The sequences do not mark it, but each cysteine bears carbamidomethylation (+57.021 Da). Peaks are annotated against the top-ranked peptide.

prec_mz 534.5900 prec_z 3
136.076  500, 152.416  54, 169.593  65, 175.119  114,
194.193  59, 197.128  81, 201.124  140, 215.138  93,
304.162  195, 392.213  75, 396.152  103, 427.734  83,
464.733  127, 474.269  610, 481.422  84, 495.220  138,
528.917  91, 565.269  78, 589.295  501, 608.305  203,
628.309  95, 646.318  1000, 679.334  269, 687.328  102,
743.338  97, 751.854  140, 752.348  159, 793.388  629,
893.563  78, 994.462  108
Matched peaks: y1 = 175.12, y2 = 304.16, y4 = 474.27, y5 = 589.30, y6 = 646.32, y9 = 994.46, y12++ = 687.33, y13++ = 751.85, b4 = 495.22, b5 = 608.31, b7 = 793.39, y6-H2O = 628.31, y13-NH3++ = 743.34, a2 = 201.12, prec-NH3+++ = 528.92, internal EEH = 396.15, Y immonium = 136.08
Putative peptide: VEEHIANYGDGIER
Certainty: 99%
Mods: none | Matched intensity: 79% | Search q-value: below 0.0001 | Precursor neutral mass: 1600.748 Da | Order taken from the database: E3-H4, A6-N7, G11-I12

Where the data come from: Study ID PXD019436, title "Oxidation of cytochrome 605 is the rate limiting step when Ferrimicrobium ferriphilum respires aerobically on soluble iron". Derived from Ferrimicrobium acidiphilum DSM 19497. Sample details: strain: DSM 19497; material: cells. Proteolytic enzyme: trypsin. Which instrument and fragmentation? Orbitrap Fusion and HCD.